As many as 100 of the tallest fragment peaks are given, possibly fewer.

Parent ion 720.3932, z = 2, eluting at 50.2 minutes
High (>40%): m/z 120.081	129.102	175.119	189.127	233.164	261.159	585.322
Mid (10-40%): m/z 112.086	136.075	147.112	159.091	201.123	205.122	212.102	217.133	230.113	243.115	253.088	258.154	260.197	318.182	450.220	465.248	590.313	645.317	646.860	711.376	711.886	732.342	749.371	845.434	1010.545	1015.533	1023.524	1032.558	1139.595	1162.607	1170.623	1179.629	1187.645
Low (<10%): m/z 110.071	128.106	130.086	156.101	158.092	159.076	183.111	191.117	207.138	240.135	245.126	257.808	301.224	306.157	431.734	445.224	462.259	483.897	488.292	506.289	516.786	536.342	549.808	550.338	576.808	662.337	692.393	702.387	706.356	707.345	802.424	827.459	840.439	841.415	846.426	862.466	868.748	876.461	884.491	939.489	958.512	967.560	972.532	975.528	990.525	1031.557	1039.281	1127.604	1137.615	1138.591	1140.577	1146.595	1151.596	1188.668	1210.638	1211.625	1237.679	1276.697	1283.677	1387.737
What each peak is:
- y1 +R, 175.119
- y2 +M, 306.157
- y3 +R, 462.259
- y5 +AE, 662.337
- y6 +S, 749.371
- y7 +L, 862.466
- y7 2+, 431.734
- y8 +L, 975.528
- y9 +G, 1032.558
- y9 2+, 516.786
- y10 +F, 1179.629
- y10 2+, 590.313
- y11 2+ +L, 646.860
- b2 +FL, 261.159
- b4 +FG, 465.248
- y1-NH3, 158.092
- y5-NH3, 645.317
- y6-NH3, 732.342
- y7-NH3, 845.434
- y8-NH3, 958.512
- y9-NH3, 1015.533
- y10-NH3, 1162.607
- a2, 233.164
- parent-NH3 2+, 711.886
- int. SA, 159.076
- int. LS-H2O, 183.111
- int. LS, 201.123
- int. LFG, 318.182
- imm(R-NH3), 112.086
- imm(F), 120.081
Suggested sequence: FLFGLLSAERMR [0.99]
Elemental formula: C66H106N18O16S; Precursor error: -2.5 ppm; Bonds covered: 10 of 11

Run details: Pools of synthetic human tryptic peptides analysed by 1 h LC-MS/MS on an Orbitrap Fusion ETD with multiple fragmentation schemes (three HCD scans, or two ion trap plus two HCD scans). Recorded for this sample: run type: standard. The fragmentation method was HCD. Source: synthetic peptides.